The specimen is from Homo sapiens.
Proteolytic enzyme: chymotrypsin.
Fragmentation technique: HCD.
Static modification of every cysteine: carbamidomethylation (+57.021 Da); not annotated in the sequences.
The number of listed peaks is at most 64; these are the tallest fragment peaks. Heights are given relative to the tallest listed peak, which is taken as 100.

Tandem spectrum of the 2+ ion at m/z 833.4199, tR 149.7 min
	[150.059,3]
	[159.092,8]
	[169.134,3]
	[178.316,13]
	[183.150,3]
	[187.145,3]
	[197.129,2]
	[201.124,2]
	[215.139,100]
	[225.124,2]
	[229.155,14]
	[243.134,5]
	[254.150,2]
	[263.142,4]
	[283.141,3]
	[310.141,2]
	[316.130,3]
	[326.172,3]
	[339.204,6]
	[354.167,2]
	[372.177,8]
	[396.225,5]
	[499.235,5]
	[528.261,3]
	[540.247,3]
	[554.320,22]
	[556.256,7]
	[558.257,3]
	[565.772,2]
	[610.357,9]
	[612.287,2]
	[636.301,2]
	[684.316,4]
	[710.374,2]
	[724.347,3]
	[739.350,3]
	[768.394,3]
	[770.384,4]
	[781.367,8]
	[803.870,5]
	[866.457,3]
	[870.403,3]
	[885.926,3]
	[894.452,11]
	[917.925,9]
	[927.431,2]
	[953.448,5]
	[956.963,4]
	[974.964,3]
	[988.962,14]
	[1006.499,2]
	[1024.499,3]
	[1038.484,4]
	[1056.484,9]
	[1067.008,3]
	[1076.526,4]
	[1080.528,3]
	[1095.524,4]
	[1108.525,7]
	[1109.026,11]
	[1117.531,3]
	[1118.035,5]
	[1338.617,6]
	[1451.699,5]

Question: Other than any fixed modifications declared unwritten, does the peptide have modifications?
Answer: No, nothing to report.

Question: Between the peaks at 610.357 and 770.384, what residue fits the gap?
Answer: The residue matching the gap of 160.027 is cysteine (C) with carbamidomethylation, residue mass 160.031.

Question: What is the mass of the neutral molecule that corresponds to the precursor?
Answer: Subtract 1.00728 from the m/z and multiply the result by 2: 1664.825 Da.

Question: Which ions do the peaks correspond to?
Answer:
y2 215.139
y7 610.357
y8 770.384
b2 243.134
b3 372.177
b4 558.257
b6 768.394
b8 1056.484
b12 1338.617
b13 1451.699
y2-H2O 197.129
b2-H2O 225.124
b3-H2O 354.167
b4-H2O 540.247
int(PGAG) 283.141
int(EW) 316.130
int(PIQ) 339.204
int(PGAGL) 396.225
int(PIQC) 499.235
W immonium 159.092

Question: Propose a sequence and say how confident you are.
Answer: ELEWPIQCPGAGLPV - 0.99

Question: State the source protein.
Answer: Vitamin K-dependent protein Z (PROZ, P22891), residues 266 to 280.

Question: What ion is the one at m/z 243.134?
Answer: Identity of m/z 243.134: b2 - the first 2 residues (EL), charge 1+.